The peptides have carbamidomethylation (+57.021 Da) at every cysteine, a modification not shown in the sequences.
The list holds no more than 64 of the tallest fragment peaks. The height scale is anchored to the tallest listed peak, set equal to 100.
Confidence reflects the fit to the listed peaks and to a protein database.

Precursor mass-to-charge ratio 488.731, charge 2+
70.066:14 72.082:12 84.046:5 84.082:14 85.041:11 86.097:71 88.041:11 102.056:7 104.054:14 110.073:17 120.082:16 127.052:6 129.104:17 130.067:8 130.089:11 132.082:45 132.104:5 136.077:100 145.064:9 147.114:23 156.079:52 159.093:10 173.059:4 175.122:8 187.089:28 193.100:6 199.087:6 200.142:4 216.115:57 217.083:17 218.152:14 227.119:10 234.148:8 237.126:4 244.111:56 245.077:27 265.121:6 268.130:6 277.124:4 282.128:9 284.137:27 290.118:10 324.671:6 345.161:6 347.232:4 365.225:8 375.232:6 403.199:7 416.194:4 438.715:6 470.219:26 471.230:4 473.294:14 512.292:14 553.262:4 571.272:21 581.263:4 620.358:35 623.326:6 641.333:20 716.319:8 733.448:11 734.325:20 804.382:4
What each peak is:
147.114: y_1 +K
218.152: y_2 +A
365.225: y_3 +F
512.292: y_4 +F
641.333: y_5 +E
173.059: b_2 +DG
129.104: y_1-H2O
130.089: y_1-NH3
200.142: y_2-H2O
623.326: y_5-H2O
88.041: a_1
145.064: a_2
84.046: imm E-H2O
84.082: imm K-NH3
102.056: imm E
120.082: imm F
136.077: imm Y
Match: DGYEFFAK (0.95)
Modified residues: none
Intensity explained: 28%
Backbone bonds with an ion: 6 of 7
Observed mass: 975.447 Da

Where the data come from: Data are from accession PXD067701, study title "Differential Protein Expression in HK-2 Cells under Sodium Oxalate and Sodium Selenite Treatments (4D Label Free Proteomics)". Sample: Homo sapiens. Sample details: strain: HK-2; material: cells. Enzymatic digestion was performed using trypsin. Instrument: Q Exactive; fragmentation: HCD.